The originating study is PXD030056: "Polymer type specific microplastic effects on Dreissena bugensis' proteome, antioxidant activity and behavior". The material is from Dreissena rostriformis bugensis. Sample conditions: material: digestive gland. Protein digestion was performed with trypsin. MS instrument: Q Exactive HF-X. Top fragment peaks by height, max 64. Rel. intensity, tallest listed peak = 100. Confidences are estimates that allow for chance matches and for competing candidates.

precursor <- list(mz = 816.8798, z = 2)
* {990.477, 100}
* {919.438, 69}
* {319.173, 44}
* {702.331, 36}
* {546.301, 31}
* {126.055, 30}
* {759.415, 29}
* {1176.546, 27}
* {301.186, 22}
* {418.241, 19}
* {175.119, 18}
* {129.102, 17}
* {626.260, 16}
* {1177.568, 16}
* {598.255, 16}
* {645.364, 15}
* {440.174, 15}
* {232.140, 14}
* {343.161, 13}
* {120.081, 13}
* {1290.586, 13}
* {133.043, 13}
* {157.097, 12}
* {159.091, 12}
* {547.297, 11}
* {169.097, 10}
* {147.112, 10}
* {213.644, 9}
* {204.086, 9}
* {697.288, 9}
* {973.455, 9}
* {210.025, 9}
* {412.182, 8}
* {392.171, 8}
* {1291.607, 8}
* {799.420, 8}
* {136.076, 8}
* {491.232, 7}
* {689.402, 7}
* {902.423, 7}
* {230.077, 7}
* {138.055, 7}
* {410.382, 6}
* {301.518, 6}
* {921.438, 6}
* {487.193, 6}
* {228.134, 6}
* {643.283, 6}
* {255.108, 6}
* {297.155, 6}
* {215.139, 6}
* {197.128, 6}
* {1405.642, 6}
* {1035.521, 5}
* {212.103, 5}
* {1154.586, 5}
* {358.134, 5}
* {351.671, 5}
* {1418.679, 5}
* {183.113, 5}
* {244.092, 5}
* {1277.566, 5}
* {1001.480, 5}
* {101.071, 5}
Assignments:
175.12: y1 +R
232.14: y2 +G
319.17: y3 +S
418.24: y4 +V
546.30: y5 +Q
645.36: y6 +V
759.42: y7 +N
919.44: y8 +C[Carbamidomethyl]
990.48: y9 +A
1176.55: y10 +W
1290.59: y11 +N
1405.64: y12 +D
157.10: b2 +VG
228.13: b3 +A
343.16: b4 +D
643.28: b6 +NW
902.42: y8-17
973.46: y9-17
440.17: b5-17
626.26: b6-17
697.29: b7-17
129.10: a2
230.08: internal DN
244.09: internal GAD
358.13: internal GADN
487.19: internal ADNW
101.07: imm Q
133.04: imm C(cam)
159.09: imm W
Best hit: VGADNWAC[Carbamidomethyl]NVQVSGR (99%)
Share of listed intensity explained: 62%
Bond coverage: 13 of 14
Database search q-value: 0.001
From protein: DJ-1/PfpI domain-containing protein (DPMN_035396, A0A9D4M9L1)
Measured neutral mass: 1631.745 Da
Residues the ladder does not order: V1-G2